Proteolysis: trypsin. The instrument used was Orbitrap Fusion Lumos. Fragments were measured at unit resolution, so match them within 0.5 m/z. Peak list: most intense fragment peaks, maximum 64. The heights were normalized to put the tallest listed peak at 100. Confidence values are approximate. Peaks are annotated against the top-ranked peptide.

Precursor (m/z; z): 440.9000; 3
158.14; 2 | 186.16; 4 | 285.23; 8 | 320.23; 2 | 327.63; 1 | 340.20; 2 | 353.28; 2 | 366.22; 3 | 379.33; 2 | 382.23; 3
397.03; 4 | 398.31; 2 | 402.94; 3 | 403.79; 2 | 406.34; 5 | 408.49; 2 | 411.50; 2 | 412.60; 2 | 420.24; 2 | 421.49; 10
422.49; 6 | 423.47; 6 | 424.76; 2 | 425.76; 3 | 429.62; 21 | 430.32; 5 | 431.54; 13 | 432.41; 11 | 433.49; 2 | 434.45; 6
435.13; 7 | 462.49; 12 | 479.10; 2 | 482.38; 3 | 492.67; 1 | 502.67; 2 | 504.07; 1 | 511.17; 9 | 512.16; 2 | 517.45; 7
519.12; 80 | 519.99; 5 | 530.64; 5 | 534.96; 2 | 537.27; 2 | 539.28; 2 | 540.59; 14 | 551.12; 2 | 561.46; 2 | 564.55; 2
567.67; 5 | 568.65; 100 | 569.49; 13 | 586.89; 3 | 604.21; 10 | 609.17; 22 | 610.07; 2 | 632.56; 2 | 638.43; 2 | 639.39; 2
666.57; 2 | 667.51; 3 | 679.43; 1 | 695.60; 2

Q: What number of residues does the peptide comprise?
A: It contains 11 residues.

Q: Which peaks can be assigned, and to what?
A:
b2 186.16
b3 285.23
b4 398.31
y7^2+ 462.49
b5-H2O 511.17
b5-H2O iso1 512.16
y8^2+ 519.12
y9^2+ 568.65
y10^2+ 604.21

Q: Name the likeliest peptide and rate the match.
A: {"NAVLMITHHER": "99%"}

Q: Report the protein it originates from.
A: ATP-binding cassette transporter, subfamily I, member 8, SmABCI8 (SmABCI8, D8SSJ7), residues 218 to 228; it is shared, with other genes numbering 1.